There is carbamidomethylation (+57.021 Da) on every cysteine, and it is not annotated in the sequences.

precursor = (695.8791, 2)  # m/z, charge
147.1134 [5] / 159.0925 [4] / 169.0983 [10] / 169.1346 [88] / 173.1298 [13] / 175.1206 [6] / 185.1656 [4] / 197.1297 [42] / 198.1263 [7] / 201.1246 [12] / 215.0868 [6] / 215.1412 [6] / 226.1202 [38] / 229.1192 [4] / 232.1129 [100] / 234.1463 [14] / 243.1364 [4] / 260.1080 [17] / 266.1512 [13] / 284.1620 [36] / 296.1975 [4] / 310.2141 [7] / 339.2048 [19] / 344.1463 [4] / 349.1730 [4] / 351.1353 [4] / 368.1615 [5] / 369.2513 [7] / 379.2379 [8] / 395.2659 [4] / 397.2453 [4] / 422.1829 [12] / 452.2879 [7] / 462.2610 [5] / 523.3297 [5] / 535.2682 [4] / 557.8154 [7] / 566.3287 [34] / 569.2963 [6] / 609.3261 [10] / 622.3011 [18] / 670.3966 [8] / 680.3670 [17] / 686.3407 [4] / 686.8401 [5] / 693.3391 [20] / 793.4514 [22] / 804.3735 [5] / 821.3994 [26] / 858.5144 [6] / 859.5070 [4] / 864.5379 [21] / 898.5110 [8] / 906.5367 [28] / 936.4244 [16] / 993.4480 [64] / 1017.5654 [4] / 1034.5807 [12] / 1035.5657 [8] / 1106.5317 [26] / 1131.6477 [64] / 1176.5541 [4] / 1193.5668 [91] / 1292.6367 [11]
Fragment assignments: y(1) +K 147.1134, y(2) +S 234.1463, y(3) +N(deam) 349.1730, y(4) +L 462.2610, y(5) +F 609.3261, y(6) +A 680.3670, y(7) +I 793.4514, y(8) +I 906.5367, y(9) +Q 1034.5807, y(10) +P 1131.6477, y(10)^2 566.3287, b(2) +CV 260.1080, y(9)-NH3 1017.5654, y(10)-NH3^2 557.8154, a(2) 232.1129, internal PQI 339.2048, internal PQII 452.2879, internal PQIIA 523.3297, internal PQIIAF 670.3966
First choice: CVPQIIAFLN(deam)SK (secure, 99%)
PTMs: deamidation on N10
Calculated monoisotopic mass: 1389.7326 Da
Mass error: +7.9 ppm
Cleavages seen: 10 of 11
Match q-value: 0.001
Protein: E3 UFM1-protein ligase 1 (UFL1, O94874)
Protein positions: 708-719
Protein's organism: Homo sapiens
Neutral mass: 1389.744 Da

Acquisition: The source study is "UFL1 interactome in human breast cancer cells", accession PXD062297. This one is from Homo sapiens. Sample conditions: strain: MDA-MB-231; material: cells; genotype: stable expression of Flag-UFL1; treatment: MG132; anti-Flag pull-down of Flag-UFL1; time: 6 h MG132; extract: anti-Flag immunoprecipitate, in-gel tryptic digest. Proteolysis was carried out with trypsin. How were the spectra acquired? On Q Exactive, using HCD.